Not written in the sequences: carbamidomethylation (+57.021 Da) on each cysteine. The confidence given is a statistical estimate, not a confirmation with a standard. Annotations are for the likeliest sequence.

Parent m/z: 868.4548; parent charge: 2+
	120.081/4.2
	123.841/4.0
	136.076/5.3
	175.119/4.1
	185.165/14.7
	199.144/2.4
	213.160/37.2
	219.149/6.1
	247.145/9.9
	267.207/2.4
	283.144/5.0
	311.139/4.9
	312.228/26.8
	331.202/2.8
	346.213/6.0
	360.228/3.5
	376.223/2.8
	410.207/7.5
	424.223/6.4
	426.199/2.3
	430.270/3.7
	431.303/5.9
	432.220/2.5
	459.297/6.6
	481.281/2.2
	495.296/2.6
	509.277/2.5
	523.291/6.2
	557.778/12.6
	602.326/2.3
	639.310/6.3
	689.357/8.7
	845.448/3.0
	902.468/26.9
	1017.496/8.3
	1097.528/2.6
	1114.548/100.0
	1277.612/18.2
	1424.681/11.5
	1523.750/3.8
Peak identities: immonium F = 120.081, immonium Y = 136.076, y1 = 175.119, a2 = 185.165, internal-VV = 199.144, b2 = 213.160, internal-VF-28 = 219.149, internal-VF = 247.145, internal-FY-28 = 283.144, internal-FY = 311.139, b3 = 312.228, internal-VVF = 346.213, internal-VFY = 410.207, internal-PDGGV = 426.199, a4 = 431.303, y3 = 432.220, b4 = 459.297, internal-VVFY = 509.277, y11(2+) = 557.778, y5 = 602.326, y12(2+) = 639.310, y6 = 689.357, y8 = 845.448, y9 = 902.468, y10 = 1017.496, y11-17 = 1097.528, y11 = 1114.548, y12 = 1277.612, y13 = 1424.681, y14 = 1523.750
Proposed peptide: IVVFYPDGGVSAVQER (99%)
Modifications: none
Formula: C79H122N20O24
Error: +0.6 ppm
Share of listed intensity explained: 91%
Source protein: Threonine synthase (GQ588_06535, A0A857DGA2)
Position in protein: 157-172
Protein's organism: Dehalobacter restrictus
Measured neutral mass: 1734.895 Da
Order taken from the database: I1-V2, G9-V10, A12-V13, Q14-E15

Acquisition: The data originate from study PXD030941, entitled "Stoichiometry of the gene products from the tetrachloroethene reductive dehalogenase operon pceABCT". The specimen is from Dehalobacter restrictus. Protease used: trypsin. The instrument in this experiment was Orbitrap Exploris 480; ions were fragmented by HCD.